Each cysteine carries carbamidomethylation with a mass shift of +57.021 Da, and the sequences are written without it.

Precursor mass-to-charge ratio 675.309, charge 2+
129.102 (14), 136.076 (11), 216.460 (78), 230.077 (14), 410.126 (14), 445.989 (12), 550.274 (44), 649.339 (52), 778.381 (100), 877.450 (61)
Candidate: GADDNVEVFNNR - 90%
Theoretical neutral mass: 1348.6008 Da
Backbone bonds with an ion: 4 of 11
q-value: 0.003
Neutral mass: 1348.603 Da
Interpreted peaks:
129.102 14 unknown
136.076 11 unknown
216.460 78 unknown
230.077 14 internal DN
410.126 14 unknown
445.989 12 unknown
550.274 44 y4
649.339 52 y5
778.381 100 y6
877.450 61 y7

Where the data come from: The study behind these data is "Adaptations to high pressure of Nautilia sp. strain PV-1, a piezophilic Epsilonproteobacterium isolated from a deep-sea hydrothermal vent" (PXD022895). Sampled organism(s): Nautilia sp. PV-1. Experimental condition: strain: PV-1; material: cells; genome: NZ_CP026530. Proteins were subjected to digestion with trypsin. The measurements were made on Q Exactive HF.